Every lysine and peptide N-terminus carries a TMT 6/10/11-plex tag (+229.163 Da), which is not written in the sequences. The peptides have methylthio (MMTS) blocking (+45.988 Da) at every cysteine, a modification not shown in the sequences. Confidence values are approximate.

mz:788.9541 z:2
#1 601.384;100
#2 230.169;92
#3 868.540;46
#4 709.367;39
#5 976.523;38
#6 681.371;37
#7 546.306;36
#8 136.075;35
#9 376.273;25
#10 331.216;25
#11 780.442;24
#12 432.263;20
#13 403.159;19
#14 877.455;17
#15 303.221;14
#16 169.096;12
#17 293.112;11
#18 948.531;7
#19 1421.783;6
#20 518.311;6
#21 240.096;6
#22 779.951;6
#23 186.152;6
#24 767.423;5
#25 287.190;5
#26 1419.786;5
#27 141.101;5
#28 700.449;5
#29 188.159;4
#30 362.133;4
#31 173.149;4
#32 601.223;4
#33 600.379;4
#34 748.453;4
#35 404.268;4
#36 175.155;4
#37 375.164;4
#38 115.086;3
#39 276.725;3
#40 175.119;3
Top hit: TTNYPAVPQK
P(correct): 99%
Theoretical neutral mass: 1575.9026 Da; Order not shown by the fragments: P5-A6, P8-Q9
Labelled peaks:
136.075  Y immonium
141.101  internal PA-CO
169.096  internal PA
230.169  whole tag
303.221  a1
331.216  b1
375.164  internal NYP
376.273  y1
404.268  a2
432.263  b2
518.311  a3
546.306  b3
601.384  y3
681.371  a4
700.449  y4
709.367  b4
779.951  precursor-H2O 2+
780.442  precursor-NH3 2+
868.540  y6
877.455  b6
948.531  a7
976.523  b7

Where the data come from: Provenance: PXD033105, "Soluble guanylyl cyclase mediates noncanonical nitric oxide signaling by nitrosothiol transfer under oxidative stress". The study covers Mus musculus and Rattus norvegicus. The study asks how soluble guanylyl cyclase (GC1) alpha subunit transfers nitrosothiols to other proteins (transnitrosation) under oxidative stress, including to oxidized thioredoxin 1 and RhoA. Cysteine S-nitrosation targets were identified by TMT-labelled quantitative proteomics with biotin-switch enrichment of modified peptides. Digestion enzyme: trypsin. Mass spectrometer used: Q Exactive HF.